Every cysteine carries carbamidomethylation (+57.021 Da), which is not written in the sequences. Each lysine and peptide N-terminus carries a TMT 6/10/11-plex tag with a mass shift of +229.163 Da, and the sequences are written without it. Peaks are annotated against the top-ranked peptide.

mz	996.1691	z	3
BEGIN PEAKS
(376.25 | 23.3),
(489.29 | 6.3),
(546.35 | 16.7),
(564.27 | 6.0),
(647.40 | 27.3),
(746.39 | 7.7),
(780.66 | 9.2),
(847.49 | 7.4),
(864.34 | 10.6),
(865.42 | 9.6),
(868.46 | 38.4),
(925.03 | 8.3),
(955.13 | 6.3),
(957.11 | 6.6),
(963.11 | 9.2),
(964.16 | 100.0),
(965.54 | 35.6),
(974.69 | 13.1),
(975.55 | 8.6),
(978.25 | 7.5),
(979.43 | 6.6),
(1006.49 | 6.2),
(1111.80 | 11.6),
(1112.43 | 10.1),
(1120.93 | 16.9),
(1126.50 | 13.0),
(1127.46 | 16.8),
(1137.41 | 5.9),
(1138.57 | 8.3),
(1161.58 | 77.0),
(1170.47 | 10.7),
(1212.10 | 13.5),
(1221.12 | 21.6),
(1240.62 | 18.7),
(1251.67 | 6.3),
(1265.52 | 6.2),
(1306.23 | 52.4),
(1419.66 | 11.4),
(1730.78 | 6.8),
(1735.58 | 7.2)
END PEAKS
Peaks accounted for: 376.25 -> y1, 489.29 -> y2, 546.35 -> y3, 647.40 -> y4, 746.39 -> y5, 847.49 -> y6, 1138.57 -> y8, 1251.67 -> y9, 1127.46 -> y18²⁺, 1137.41 -> b8, 1265.52 -> b9, 1735.58 -> b13, 868.46 -> b13²⁺, 925.03 -> b14²⁺, 1006.49 -> b15²⁺, 1120.93 -> b17²⁺, 1170.47 -> b18²⁺, 1221.12 -> b19²⁺, 1306.23 -> b21²⁺, 1161.58 -> b18-H2O²⁺, 1212.10 -> b19-H2O²⁺, 1240.62 -> b20-H2O²⁺, 1112.43 -> b17-H2O²⁺ or b17-NH3²⁺
Leading candidate: EEDMAM[Oxidation]NAQQDNILYQTVTGLK - 60%; else EEDM[Oxidation]AMNAQQDNILYQTVTGLK - 40%
Protein: Serine/threonine-protein kinase RIO1 (RIOK1, Q9BRS2)
Species: Homo sapiens
Precursor neutral mass: 2985.485 Da

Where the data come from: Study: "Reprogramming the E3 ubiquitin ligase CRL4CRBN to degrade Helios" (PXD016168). The specimen is from Homo sapiens. Experimental condition: run type: fraction series; strain: Jurkat; material: cells; health: T-cell acute lymphoblastic leukemia cell line; time: 4 hours; tmt channels: vehicle (DMSO) x3, ALV1 1 µM, ALV2 1 µM; fraction: 6. Enzyme: trypsin. Acquired on Orbitrap Fusion Lumos with CID. Fragment tolerance: 0.5 m/z.